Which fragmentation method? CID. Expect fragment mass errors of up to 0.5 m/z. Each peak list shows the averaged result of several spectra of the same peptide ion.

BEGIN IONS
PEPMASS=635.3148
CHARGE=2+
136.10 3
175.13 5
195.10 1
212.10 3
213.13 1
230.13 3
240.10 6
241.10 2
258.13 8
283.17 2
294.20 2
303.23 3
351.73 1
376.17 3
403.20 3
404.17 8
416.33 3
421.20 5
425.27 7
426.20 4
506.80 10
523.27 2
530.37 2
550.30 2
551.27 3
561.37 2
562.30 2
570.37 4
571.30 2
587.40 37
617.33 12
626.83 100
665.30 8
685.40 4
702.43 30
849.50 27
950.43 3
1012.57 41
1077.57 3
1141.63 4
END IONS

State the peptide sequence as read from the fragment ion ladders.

The precursor appears at m/z 635.3148 with charge 2+; its neutral mass is 1268.615 Da.

Here is the y series, read from the C-terminus and starting from water plus a proton (19.018):
y1 175.13: +156.11 = R
y2 303.23: +128.10 = K/Q
y3 416.33: +113.10 = L/I
y4 530.37: +114.04 = N
y5 587.40: +57.03 = G
y6 702.43: +115.03 = D
y7 849.50: +147.07 = F
y8 1012.57: +163.07 = Y
y9 1141.63: +129.06 = E
From the last y ion to the whole peptide (MH+): 127.99 = K/Q

b ions: N-terminus first, starting mass one proton (1.007):
b2 258.13: +257.12 = a gap, perhaps A + W, or E + K/Q, or R + T
b3 421.20: +163.07 = Y

So the match is QEYFDGNLKR, and its mass works out to 1268.615 Da. The masses do not tell L from I or K from Q, so that choice is not read from the ladders.

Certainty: 99%
Fragment annotation: 175.13 is y1 +R, 303.23 is y2 +K, 416.33 is y3 +L, 530.37 is y4 +N, 587.40 is y5 +G, 702.43 is y6 +D, 849.50 is y7 +F, 425.27 is y7++, 1012.57 is y8 +Y, 506.80 is y8++, 1141.63 is y9 +E, 258.13 is b2 +QE, 421.20 is b3 +Y, 570.37 is y5-NH3, 685.40 is y6-NH3, 240.10 is b2-H2O, 403.20 is b3-H2O, 404.17 is b3-NH3, 550.30 is b4-H2O, 551.27 is b4-NH3, 665.30 is b5-H2O, 950.43 is b8-NH3, 1077.57 is b9-H2O, 230.13 is a2, 136.10 is immonium Y